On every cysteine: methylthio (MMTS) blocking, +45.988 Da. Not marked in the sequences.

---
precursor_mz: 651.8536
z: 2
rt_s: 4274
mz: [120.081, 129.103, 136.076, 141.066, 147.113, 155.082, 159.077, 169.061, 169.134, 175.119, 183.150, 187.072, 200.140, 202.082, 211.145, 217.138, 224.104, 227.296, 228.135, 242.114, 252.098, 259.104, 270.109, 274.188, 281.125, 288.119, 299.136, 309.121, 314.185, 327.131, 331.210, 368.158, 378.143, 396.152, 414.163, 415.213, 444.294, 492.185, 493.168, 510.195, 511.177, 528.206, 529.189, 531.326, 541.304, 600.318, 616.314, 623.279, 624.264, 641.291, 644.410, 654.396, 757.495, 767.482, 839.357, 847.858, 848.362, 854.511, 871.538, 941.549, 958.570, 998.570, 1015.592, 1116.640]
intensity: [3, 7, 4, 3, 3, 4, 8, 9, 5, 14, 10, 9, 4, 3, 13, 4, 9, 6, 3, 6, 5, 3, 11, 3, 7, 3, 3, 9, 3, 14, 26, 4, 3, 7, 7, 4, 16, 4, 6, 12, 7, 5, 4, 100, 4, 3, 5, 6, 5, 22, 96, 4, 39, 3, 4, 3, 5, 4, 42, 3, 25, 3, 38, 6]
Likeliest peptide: EGTGSNLISLGVR
Posterior probability: 99%
Elemental formula: C54H95N17O20
Monoisotopic mass: 1301.6939 Da
Share of listed intensity explained: 73%
Cleavages seen: 11 of 12
Precursor neutral mass: 1301.693 Da
Cleavage: one end was not made by the enzyme
Labelled peaks: a2 159.08; b2-H2O 169.06; y1 175.12; b2 187.07; int NL-CO 200.14; int SN 202.08; int NL 228.14; int GSN 259.10; b3-H2O 270.11; y2 274.19; b3 288.12; y3-NH3 314.19; b4-H2O 327.13; y3 331.21; b5-H2O 414.16; y4 444.29; b6-H2O 528.21; b6-NH3 529.19; y5 531.33; b7-H2O 641.29; y6 644.41; y7 757.50; y8-NH3 854.51; y8 871.54; y9-NH3 941.55; y9 958.57; y10-NH3 998.57; y10 1015.59; y11 1116.64

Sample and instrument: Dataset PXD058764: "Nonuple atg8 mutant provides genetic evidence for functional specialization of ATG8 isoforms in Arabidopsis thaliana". The sample was prepared from Arabidopsis thaliana. Conditions of this sample: strain: Col-0; material: seedlings, 7-day-old; extract: streptavidin pull-down of biotinylated proteins, on-bead trypsin digest. Digestion enzyme: trypsin. Mass spectrometer Orbitrap Exploris 480, fragmentation HCD.